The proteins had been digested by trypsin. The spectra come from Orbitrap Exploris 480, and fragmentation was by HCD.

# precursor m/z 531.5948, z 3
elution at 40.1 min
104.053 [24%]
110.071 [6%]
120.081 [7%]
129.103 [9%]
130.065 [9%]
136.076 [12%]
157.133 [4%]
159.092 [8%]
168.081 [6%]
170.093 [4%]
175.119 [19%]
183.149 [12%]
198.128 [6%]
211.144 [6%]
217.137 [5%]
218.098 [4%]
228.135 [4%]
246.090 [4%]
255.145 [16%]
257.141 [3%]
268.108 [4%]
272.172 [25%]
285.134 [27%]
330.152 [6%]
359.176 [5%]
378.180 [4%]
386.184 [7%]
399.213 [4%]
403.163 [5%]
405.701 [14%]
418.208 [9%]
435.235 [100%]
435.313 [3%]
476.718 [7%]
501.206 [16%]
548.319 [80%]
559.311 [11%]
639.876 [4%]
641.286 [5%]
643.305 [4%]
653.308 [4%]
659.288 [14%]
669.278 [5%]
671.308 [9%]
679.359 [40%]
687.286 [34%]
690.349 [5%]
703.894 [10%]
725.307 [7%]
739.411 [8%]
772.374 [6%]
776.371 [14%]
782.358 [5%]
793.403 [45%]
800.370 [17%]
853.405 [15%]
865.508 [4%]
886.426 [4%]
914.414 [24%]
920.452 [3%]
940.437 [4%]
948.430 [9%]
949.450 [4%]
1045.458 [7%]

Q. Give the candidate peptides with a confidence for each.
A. FHTDWLNMIYPR
Probability: 99%
Alternative assignments: -

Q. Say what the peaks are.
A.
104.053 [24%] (imm. M)
110.071 [6%] (imm. H)
120.081 [7%] (imm. F)
129.103 [9%] (?)
130.065 [9%] (?)
136.076 [12%] (imm. Y)
157.133 [4%] (?)
159.092 [8%] (imm. W)
168.081 [6%] (?)
170.093 [4%] (?)
175.119 [19%] (y1)
183.149 [12%] (?)
198.128 [6%] (?)
211.144 [6%] (?)
217.137 [5%] (?)
218.098 [4%] (internal-NM-CO)
228.135 [4%] (internal-LN)
246.090 [4%] (internal-NM)
255.145 [16%] (y2-NH3)
257.141 [3%] (a2)
268.108 [4%] (?)
272.172 [25%] (y2)
285.134 [27%] (b2)
330.152 [6%] (?)
359.176 [5%] (internal-LNM)
378.180 [4%] (?)
386.184 [7%] (b3)
399.213 [4%] (?)
403.163 [5%] (internal-TDW)
405.701 [14%] (?)
418.208 [9%] (y3-NH3)
435.235 [100%] (y3)
435.313 [3%] (?)
476.718 [7%] (?)
501.206 [16%] (b4)
548.319 [80%] (y4)
559.311 [11%] (?)
639.876 [4%] (?)
641.286 [5%] (?)
643.305 [4%] (?)
653.308 [4%] (?)
659.288 [14%] (a5)
669.278 [5%] (b5-H2O)
671.308 [9%] (?)
679.359 [40%] (y5)
687.286 [34%] (b5)
690.349 [5%] (?)
703.894 [10%] (?)
725.307 [7%] (?)
739.411 [8%] (?)
772.374 [6%] (a6)
776.371 [14%] (y6-NH3)
782.358 [5%] (b6-H2O)
793.403 [45%] (y6)
800.370 [17%] (b6)
853.405 [15%] (?)
865.508 [4%] (?)
886.426 [4%] (a7)
914.414 [24%] (b7)
920.452 [3%] (?)
940.437 [4%] (?)
948.430 [9%] (?)
949.450 [4%] (?)
1045.458 [7%] (b8)